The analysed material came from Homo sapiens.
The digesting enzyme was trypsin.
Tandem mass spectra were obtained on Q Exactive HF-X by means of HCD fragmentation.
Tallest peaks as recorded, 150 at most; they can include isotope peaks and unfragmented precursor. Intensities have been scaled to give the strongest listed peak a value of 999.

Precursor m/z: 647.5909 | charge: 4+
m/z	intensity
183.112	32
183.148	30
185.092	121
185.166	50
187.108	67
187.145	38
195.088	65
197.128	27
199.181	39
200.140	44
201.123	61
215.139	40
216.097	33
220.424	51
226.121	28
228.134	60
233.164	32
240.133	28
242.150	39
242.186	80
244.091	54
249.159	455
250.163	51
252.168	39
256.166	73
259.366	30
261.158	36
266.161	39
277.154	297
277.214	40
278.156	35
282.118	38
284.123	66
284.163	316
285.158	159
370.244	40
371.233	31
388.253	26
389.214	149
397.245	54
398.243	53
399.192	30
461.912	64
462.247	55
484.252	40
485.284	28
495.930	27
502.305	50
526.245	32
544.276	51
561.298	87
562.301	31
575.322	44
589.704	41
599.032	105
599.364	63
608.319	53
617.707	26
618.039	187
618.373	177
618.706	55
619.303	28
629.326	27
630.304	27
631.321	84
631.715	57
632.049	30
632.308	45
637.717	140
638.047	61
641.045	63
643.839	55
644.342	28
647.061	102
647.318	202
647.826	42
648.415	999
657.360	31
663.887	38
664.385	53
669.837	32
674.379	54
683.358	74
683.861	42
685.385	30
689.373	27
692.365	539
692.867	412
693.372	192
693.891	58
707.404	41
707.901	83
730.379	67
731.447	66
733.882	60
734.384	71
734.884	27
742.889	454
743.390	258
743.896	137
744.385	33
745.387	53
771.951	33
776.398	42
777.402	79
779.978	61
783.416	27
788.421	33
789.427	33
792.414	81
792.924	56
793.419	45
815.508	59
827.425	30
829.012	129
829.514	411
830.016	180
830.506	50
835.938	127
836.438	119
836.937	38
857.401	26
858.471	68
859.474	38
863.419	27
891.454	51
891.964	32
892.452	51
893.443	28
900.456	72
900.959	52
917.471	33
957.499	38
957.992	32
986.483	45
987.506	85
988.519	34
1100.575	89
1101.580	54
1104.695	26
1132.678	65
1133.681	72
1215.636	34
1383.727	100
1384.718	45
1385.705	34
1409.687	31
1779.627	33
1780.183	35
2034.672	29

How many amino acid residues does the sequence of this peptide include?
Length: 23 residues.

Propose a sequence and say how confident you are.
#1 LYIGNLNESVTPADLEKVFAEHK 99%

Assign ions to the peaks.
484.252 y4, 631.321 y5, 730.379 y6, 858.471 y7, 987.506 y8, 1215.636 y10, 608.319 y10++, 643.839 y11++, 1383.727 y12, 692.365 y12++, 461.912 y12+++, 742.889 y13++, 792.414 y14++, 835.938 y15++, 900.456 y16++, 957.499 y17++, 277.154 b2, 561.298 b5, 674.379 b6, 788.421 b7, 917.471 b8, 266.161 y2-H2O, 683.358 y12-H2O++, 733.882 y13-H2O++, 734.384 y13-NH3++, 783.416 y14-H2O++, 827.425 y15-NH3++, 891.454 y16-H2O++, 544.276 b5-NH3, 657.360 b6-NH3, 986.483 b9-H2O, 249.159 a2, 183.112 internal-VT-H2O, 187.108 internal-SV, 200.140 internal-NL-CO, 201.123 internal-VT, 216.097 internal-NE-CO, 228.134 internal-NL, 244.091 internal-NE, 284.123 internal-PAD, 526.245 internal-PADLE, 250.163 a2 isotope, 278.156 b2 isotope, 462.247 y12+++ isotope, 562.301 b5 isotope, 644.342 y11++ isotope, 683.861 y12-H2O++ isotope, 692.867 y12++ isotope, 693.372 y12++ 2nd isotope, 734.884 y13-NH3++ isotope, 743.390 y13++ isotope, 743.896 y13++ 2nd isotope, 789.427 b7 isotope, 836.438 y15++ isotope, 836.937 y15++ 2nd isotope, 859.474 y7 isotope, 900.959 y16++ isotope

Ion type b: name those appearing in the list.
b2, b5, b6, b7 and b8.

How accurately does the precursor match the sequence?
Calc. m/z 647.5905, error +0.6 ppm.

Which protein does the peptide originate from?
Insulin-like growth factor 2 mRNA-binding protein 1 (IGF2BP1, Q9NZI8), residues 4 to 26.

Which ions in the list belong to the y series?
y4, y5, y6, y7, y8, y10, y11, y12, y13, y14, y15, y16 and y17.